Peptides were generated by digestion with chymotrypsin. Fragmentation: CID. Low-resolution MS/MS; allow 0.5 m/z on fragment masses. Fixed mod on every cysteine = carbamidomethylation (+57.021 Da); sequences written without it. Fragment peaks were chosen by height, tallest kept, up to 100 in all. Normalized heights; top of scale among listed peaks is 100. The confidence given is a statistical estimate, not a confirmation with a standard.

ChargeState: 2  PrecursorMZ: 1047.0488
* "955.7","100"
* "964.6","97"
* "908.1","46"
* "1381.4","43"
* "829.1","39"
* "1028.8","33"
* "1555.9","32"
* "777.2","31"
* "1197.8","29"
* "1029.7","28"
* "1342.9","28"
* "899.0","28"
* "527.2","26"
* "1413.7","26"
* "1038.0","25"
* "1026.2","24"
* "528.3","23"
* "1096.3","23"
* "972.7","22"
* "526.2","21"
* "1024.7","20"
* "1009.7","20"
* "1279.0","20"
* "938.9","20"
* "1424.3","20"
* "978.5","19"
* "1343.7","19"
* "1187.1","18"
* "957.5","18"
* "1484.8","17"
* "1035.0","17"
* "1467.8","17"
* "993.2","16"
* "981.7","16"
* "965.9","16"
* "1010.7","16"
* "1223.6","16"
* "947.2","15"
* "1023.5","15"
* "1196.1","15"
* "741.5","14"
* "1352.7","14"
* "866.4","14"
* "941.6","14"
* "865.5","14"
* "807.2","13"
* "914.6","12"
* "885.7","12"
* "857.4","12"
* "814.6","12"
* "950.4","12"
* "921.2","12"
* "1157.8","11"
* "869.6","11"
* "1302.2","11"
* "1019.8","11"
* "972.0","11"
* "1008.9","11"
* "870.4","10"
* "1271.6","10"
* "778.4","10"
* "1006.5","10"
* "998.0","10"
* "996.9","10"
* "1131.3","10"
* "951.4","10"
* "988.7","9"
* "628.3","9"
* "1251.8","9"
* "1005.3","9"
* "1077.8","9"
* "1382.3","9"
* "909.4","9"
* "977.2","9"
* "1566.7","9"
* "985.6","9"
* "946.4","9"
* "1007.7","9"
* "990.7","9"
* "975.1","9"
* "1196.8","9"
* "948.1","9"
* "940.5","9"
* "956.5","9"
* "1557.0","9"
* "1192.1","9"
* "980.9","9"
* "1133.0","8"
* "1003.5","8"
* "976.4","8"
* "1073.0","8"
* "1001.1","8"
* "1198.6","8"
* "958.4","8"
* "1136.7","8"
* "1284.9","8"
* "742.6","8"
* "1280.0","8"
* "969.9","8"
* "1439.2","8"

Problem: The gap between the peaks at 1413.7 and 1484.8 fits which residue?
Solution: Gap of 71.1 observed, consistent with residue mass 71.0 for alanine (A).

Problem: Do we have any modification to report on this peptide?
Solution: No, there is none to report.

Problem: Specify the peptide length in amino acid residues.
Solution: 21 amino acid residues.

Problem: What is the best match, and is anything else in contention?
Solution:
1. KAVVEVDESGTRAAAATGTIF (confident)

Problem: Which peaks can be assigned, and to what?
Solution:
964.6: b20++
908.1: b19++
829.1: b17++
1555.9: b16
527.2: b5
1413.7: b14
1038.0: precursor-H2O++
978.5: y10
957.5: b9
1484.8: b15
1467.8: y15 or b15-NH3
1223.6: y13
741.5: b7
1352.7: y14
1271.6: b12
1566.7: y16
940.5: b9-NH3
1557.0: b16 isotope
958.4: b9 isotope
1136.7: y12
742.6: b7 isotope

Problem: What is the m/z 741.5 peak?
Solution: Ion: b7. m/z: 741.5. Corresponds to the first 7 residues (KAVVEVD), charge 1+.

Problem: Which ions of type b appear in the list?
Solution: b5, b7, b9, b12, b14, b15, b16, b17, b19 and b20.

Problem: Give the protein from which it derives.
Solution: Plasma serine protease inhibitor (SERPINA5, P05154), residues 350 to 370.